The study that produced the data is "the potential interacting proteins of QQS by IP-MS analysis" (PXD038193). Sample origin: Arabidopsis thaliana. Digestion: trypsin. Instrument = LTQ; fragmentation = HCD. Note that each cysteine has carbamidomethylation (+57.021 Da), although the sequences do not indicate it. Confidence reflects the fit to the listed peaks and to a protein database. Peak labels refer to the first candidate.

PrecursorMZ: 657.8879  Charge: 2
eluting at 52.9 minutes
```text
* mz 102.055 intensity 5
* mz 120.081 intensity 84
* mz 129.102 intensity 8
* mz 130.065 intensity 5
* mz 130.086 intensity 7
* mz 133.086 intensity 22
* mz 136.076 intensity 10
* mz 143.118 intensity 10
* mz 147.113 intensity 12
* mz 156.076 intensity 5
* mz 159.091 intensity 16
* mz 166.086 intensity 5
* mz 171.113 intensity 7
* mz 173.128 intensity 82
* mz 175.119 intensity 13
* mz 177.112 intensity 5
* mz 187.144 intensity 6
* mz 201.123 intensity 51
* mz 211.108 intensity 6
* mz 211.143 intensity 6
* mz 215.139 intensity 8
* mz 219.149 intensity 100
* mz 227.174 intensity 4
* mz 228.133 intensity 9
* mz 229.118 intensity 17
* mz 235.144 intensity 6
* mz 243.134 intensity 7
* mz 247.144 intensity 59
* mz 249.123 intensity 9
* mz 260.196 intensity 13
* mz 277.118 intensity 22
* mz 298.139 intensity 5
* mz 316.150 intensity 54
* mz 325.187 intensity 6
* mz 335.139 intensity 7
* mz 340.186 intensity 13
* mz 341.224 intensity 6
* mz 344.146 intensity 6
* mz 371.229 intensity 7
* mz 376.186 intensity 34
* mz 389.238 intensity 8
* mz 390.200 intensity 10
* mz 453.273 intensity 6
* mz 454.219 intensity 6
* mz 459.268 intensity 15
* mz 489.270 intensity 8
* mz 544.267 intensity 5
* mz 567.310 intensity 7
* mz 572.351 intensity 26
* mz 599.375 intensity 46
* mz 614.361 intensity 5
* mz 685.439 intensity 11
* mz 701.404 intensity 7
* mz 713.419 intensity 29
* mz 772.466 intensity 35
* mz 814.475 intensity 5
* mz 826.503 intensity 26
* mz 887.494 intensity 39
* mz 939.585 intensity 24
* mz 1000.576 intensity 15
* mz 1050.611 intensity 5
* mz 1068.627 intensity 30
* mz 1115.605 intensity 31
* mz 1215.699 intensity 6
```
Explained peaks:
102.055: E immonium
120.081: F immonium
129.102: y1-H2O
130.086: y1-NH3
147.113: y1
211.143: int PL
215.139: int EL-CO
219.149: a2
227.174: int LL
228.133: int LN
243.134: int EL
247.144: b2
249.123: int FE-CO
260.196: y2
277.118: int FE
325.187: int LNP
340.186: int PLE
371.229: y3-H2O
376.186: b3
389.238: y3
390.200: int FEL
453.273: int PLEL
489.270: b4
599.375: y5
713.419: y6
826.503: y7
939.585: y8
1050.611: y9-H2O
1068.627: y9
1215.699: y10
Candidate: VFELLNPLELK (0.99)
Calculated mass: 1313.7595 Da; Backbone bonds with an ion: 9 of 10